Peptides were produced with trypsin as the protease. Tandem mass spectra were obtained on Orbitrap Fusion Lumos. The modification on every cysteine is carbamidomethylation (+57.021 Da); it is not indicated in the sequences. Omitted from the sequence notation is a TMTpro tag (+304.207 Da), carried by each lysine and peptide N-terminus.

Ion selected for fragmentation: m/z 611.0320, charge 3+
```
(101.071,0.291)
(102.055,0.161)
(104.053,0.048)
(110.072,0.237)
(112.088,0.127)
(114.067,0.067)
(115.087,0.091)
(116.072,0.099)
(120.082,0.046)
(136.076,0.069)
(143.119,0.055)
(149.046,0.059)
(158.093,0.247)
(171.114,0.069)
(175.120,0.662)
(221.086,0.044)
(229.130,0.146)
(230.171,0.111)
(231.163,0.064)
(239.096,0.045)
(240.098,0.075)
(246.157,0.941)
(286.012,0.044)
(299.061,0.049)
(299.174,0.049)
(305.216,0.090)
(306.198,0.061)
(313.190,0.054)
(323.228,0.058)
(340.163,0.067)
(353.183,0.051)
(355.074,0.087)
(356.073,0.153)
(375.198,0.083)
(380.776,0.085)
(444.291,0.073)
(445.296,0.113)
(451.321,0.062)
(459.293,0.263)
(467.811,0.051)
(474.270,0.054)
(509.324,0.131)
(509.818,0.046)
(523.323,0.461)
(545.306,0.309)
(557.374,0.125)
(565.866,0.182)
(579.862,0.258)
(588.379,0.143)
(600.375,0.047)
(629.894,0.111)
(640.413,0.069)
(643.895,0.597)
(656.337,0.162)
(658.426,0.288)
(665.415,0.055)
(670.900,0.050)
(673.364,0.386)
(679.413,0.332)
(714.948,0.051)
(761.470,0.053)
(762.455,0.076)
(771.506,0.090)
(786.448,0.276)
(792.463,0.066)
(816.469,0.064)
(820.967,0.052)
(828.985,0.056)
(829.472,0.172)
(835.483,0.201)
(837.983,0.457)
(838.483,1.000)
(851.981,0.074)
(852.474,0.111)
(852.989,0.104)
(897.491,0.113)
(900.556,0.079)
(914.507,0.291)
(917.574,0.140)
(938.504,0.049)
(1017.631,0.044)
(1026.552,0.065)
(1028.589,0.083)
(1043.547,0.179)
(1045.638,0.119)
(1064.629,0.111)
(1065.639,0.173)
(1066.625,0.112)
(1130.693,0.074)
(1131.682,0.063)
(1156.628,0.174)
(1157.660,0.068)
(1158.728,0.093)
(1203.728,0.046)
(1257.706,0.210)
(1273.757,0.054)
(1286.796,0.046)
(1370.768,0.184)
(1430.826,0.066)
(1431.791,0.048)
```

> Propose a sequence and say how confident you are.
RLTLEQLQAVEAR
Assignment confidence: confident, 99%
Not ruled out: n/a

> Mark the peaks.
[(175.120, "y1"), (246.157, "y2"), (375.198, "y3"), (474.270, "y4"), (545.306, "y5"), (673.364, "y6"), (786.448, "y7"), (914.507, "y8"), (1043.547, "y9"), (1156.628, "y10"), (1370.768, "y12"), (231.163, "b1^2"), (917.574, "b5"), (459.293, "b5^2"), (1045.638, "b6"), (523.323, "b6^2"), (1158.728, "b7"), (579.862, "b7^2"), (643.895, "b8^2"), (679.413, "b9^2"), (828.985, "b12^2"), (158.093, "y1-NH3"), (229.130, "y2-NH3"), (656.337, "y6-NH3"), (897.491, "y8-NH3"), (557.374, "b2-NH3"), (658.426, "b3-NH3"), (771.506, "b4-NH3"), (900.556, "b5-NH3"), (670.900, "b9-NH3^2"), (143.119, "internal AV-CO"), (171.114, "internal AV"), (299.174, "internal QAV"), (313.190, "internal LQA"), (101.071, "immonium Q"), (102.055, "immonium E"), (112.088, "immonium R-NH3"), (305.216, "intact tag")]

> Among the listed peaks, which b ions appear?
b1, b5, b6, b7, b8, b9 and b12.

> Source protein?
U8 snoRNA-decapping enzyme (Nudt16, Q6P3D0), residues 114 to 126.

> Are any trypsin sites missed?
Missed cleavage count: 1; located after R1.